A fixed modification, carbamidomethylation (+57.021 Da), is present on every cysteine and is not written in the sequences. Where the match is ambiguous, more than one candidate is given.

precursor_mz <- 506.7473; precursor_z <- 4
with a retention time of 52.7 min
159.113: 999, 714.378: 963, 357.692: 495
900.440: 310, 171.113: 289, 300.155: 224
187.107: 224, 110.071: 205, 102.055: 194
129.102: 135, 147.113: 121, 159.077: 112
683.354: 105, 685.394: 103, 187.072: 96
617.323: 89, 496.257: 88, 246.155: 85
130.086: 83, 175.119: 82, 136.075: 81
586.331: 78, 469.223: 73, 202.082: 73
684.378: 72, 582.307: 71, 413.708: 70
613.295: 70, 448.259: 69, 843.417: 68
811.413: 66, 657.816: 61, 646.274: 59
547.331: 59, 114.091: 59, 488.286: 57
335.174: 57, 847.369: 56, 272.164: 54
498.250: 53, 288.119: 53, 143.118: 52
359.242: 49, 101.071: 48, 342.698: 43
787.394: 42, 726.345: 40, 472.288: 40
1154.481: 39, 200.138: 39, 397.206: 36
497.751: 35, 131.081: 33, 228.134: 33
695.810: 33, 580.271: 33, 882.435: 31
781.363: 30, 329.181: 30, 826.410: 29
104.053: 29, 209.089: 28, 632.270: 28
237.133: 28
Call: SVTGEVHHADSGYHVIGMK
Confidence: high
Other candidates: n/a
Modifications: none
Formula: C87H134N26O28S
Monoisotopic mass: 2022.9582 Da
Intensity explained: 41%
Explained peaks:
* 102.055 = imm E
* 104.053 = imm M
* 110.071 = imm H
* 129.102 = y(1)-H2O
* 130.086 = y(1)-NH3
* 136.075 = imm Y
* 147.113 = y(1)
* 159.113 = a(2)
* 187.107 = b(2)
* 288.119 = int(TGE)
* 335.174 = y(3)
* 342.698 = y(6)++
* 448.259 = y(4)
* 496.257 = y(9)++
* 547.331 = y(5)
* 613.295 = y(17)+++
* 657.816 = y(12)++
* 726.345 = y(13)++
* 900.440 = b(9)-H2O
Likely also present: LGEPEEIAR [z=2] - b(2) 171.113, y(1) 175.119, y(2) 246.155, b(3) 300.155, y(3) 359.242, b(4) 397.206, y(4) 488.286, y(5) 617.323, y(6) 714.378, y(7) 843.417

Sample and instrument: A ground-truth metaproteomics dataset built to benchmark statistical methods for differential protein abundance. Six microbes were grown in biological quadruplicate under one or two conditions (temperature, light, medium, or closely related strains) and their peptides were mixed at defined ratios into three background matrices (mouse feces, sterile corn root, gnotobiotic mouse feces), giving 13 mixes of different complexity in quadruplicate; pure cultures were also measured. Digestion: trypsin. The instrument was Orbitrap Exploris 480, and the fragmentation method was HCD.